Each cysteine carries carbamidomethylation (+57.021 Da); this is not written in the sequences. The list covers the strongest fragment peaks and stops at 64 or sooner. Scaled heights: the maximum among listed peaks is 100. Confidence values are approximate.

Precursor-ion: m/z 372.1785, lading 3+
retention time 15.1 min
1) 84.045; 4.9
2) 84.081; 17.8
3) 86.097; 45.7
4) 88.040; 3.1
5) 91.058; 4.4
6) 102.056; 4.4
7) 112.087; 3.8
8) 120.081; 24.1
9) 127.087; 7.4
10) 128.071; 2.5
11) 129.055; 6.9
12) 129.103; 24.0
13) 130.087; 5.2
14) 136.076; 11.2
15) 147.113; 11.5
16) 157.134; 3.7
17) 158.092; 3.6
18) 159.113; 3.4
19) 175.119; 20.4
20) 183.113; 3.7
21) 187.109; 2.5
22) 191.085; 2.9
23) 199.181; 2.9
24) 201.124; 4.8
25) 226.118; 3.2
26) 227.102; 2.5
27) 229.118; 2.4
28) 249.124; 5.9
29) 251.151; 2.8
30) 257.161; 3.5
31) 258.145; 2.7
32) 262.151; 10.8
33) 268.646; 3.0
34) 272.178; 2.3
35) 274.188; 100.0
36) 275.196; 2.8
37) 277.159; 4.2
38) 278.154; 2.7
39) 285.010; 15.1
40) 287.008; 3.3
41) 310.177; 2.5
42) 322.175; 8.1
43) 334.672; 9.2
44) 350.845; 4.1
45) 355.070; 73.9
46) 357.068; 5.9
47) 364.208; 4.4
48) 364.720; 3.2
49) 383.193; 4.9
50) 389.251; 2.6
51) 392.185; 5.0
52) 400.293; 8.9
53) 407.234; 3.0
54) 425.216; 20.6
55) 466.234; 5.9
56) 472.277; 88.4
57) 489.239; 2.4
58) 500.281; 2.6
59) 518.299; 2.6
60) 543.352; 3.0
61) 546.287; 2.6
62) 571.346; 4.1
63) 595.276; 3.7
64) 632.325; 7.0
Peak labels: 175.119 (y1); 262.151 (y2); 425.216 (y3); 277.159 (y4^2); 334.672 (y5^2); 392.185 (y6^2); 158.092 (y1-17); 268.646 (y4-17^2); 383.193 (b4-64); 191.085 (a2); 350.845 (p-64^3); 84.081 (imm K-17); 86.097 (imm L/I); 88.040 (imm D); 112.087 (imm R-17); 136.076 (imm Y)
Top hit: M[Oxidation]AIDDKYSR, more likely than not; FSPDDKYSR, less likely
More than one peptide fits the precursor and some of the fragments.
Precursor neutral mass: 1113.514 Da

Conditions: Organism(s): Homo sapiens. Sample details: treatment: bait: biotinylated LINC00955 RNA probe. Proteins were digested with trypsin. Run on Q Exactive HF, fragmented with HCD.